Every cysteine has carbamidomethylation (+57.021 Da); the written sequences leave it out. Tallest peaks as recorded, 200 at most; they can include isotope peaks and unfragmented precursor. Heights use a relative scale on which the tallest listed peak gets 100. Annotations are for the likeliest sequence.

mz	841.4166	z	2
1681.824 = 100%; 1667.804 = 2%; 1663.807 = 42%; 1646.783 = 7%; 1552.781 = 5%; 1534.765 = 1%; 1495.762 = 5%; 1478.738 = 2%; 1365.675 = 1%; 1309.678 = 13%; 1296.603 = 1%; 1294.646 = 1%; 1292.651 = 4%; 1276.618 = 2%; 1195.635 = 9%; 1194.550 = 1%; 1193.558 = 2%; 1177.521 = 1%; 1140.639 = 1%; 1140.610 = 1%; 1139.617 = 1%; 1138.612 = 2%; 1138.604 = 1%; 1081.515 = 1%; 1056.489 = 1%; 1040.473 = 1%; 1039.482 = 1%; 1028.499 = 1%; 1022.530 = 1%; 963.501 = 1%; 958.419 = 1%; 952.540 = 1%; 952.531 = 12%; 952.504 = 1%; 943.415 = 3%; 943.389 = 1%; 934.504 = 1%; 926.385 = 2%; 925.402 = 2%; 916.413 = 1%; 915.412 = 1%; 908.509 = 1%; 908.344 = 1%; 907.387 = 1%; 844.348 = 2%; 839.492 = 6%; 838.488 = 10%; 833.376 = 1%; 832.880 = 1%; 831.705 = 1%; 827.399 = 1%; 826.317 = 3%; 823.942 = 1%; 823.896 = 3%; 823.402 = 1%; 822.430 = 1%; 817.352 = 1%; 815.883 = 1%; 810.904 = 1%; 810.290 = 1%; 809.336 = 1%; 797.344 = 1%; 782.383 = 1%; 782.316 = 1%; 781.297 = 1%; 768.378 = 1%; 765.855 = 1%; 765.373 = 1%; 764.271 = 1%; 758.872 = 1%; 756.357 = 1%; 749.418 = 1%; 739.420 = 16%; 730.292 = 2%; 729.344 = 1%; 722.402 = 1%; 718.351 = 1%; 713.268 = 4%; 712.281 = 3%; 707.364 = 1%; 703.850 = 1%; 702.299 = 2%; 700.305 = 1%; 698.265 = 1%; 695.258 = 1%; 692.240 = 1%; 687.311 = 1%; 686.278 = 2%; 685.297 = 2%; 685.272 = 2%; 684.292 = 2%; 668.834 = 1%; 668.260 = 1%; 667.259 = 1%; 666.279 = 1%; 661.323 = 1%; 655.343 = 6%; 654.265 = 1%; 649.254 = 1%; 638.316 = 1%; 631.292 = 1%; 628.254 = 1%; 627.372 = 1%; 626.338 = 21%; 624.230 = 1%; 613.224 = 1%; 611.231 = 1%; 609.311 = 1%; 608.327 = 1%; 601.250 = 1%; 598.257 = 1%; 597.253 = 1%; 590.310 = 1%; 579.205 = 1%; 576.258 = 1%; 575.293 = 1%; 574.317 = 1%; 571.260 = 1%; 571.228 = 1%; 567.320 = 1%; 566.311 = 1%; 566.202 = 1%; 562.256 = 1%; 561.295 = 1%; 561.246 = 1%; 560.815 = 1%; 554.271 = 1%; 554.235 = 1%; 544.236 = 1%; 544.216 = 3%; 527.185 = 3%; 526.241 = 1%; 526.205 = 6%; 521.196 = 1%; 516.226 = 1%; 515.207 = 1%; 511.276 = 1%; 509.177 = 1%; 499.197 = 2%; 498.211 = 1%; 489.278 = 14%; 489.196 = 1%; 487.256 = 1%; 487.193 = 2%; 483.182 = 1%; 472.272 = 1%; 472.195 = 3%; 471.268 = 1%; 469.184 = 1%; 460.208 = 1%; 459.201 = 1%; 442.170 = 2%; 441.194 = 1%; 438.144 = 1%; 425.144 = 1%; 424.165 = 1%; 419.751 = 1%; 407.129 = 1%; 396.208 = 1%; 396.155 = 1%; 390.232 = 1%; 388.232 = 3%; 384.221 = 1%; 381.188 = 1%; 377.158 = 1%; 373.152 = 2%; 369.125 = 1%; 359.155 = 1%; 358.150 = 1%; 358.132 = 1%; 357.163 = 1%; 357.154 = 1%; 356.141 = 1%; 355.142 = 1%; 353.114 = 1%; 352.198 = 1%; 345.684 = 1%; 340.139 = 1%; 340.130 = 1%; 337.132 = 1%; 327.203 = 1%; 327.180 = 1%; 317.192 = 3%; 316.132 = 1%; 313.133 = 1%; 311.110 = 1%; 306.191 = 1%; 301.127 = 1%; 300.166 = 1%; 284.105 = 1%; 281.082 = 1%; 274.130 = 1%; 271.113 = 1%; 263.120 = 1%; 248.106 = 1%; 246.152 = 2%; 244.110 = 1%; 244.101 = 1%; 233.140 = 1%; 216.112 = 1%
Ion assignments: 1681.824 parent, 626.338 y6, 739.420 y7, 489.278 y5, 1309.678 y12, 952.531 y9, 838.488 y8, 1195.635 y11, 526.205 b5-18, 839.492 y8 isotope, 655.343 y12^2, 1495.762 y13, 1552.781 y14, 713.268 b6-17, 1292.651 y12-17, 544.216 b5, 388.232 y4, 317.192 y3, 472.195 internal-NGWN, 712.281 b6-18, 527.185 b5-17, 943.415 b8, 826.317 b7-18, 1478.738 y13-17, 925.402 b8-18, 702.299 a6, 730.292 b6, 1138.612 y10, 487.193 b4, 926.385 b8-17, 1193.558 b10, 373.152 b3, 844.348 b7, 246.152 y2, 1139.617 y10 isotope, 1056.489 b9, 609.311 y6-17, 469.184 b4-18, 358.150 internal-GWN, 301.127 internal-WN, 355.142 b3-18, 608.327 y6-18, 1534.765 y14-18, 722.402 y7-17, 915.412 a8, 244.110 internal-GW, 916.413 a8 isotope, 459.201 a4, 471.268 y5-18, 768.378 y14-17^2, 216.112 internal-GW-28, 300.166 y3-17, 1028.499 a9, 381.188 internal-HTAA, 327.203 internal-NVL, 419.751 y8^2, 561.295 y10-17^2, 352.198 internal-LHT, 472.272 y5-18 isotope
Likeliest peptide: EGWNGWNVLHTAAAR
Confidence: secure
Mods: none
Chemical formula: C75H108N24O21
Mass error: +3.9 ppm
Explained intensity: 70%
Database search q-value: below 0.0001
From protein: NADH-quinone oxidoreductase (nuoG, A0A0H3C8S6)
Neutral mass: 1680.819 Da

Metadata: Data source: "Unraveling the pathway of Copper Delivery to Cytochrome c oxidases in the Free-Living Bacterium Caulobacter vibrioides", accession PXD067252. The specimen is from Caulobacter vibrioides NA1000. Recorded for this sample: strain: NA1000; material: whole cells. The proteins had been digested by trypsin. The measurements were made on timsTOF Pro.